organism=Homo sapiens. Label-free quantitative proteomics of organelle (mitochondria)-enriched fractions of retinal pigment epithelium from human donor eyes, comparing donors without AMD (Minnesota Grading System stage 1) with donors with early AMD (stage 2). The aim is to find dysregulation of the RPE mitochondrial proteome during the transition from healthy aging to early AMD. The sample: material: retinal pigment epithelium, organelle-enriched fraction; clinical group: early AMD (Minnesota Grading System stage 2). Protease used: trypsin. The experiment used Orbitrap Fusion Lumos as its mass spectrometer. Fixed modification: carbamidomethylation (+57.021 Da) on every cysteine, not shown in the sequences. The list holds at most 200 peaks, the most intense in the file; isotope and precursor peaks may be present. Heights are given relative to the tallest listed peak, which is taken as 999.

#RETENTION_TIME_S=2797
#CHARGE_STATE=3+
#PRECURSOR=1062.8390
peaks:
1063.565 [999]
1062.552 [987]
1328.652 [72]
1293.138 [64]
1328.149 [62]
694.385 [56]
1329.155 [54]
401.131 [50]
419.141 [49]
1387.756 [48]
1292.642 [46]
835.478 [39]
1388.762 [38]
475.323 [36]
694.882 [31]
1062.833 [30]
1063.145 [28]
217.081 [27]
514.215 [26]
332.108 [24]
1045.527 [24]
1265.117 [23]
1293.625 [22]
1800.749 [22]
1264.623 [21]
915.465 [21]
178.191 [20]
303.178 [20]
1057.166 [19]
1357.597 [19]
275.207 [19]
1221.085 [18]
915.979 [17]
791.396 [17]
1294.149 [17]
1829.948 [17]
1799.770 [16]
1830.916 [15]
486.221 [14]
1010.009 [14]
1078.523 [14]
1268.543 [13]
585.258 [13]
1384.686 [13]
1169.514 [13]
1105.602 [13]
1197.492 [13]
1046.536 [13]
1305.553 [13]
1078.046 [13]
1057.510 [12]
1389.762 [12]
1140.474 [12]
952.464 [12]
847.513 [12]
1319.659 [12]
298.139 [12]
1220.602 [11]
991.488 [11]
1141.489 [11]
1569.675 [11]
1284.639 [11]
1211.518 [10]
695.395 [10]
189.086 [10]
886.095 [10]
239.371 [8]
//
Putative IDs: {"SEDSIAGSGVEHSTPDTEPGKEESWVSIKK": "99%"}
Elemental formula: C135H212N36O53 | Calculated monoisotopic mass: 3185.5000 Da | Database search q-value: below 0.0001 | Species: Homo sapiens | Order not fixed by the main ion series: S1-E2, G7-S8, G9-E11, S13-T14, P15-D16, T17-E18, P19-K21, S24-V26, S27-I28
Peak labels: 189.09 (a2) | 217.08 (b2) | 275.21 (y2) | 332.11 (b3) | 401.13 (b4-H2O) | 419.14 (b4) | 475.32 (y4) | 514.22 (b5-H2O) | 585.26 (b12^2+) | 694.39 (y12^2+) | 694.88 (y12^2+ 13C) | 847.51 (y7) | 915.47 (y16^2+) | 1057.17 (prec-NH3^3+) | 1078.05 (y19^2+) | 1105.60 (y9) | 1169.51 (b12) | 1220.60 (y22^2+) | 1292.64 (y24^2+) | 1293.14 (y24^2+ 13C) | 1319.66 (y25-NH3^2+) | 1328.15 (y25^2+) | 1328.65 (y25^2+ 13C) | 1329.16 (y25^2+ 13C2) | 1357.60 (b14) | 1384.69 (y26^2+) | 1387.76 (y12) | 1388.76 (y12 13C) | 1389.76 (y12 13C2) | 1569.68 (b16) | 1799.77 (b18) | 1829.95 (y16)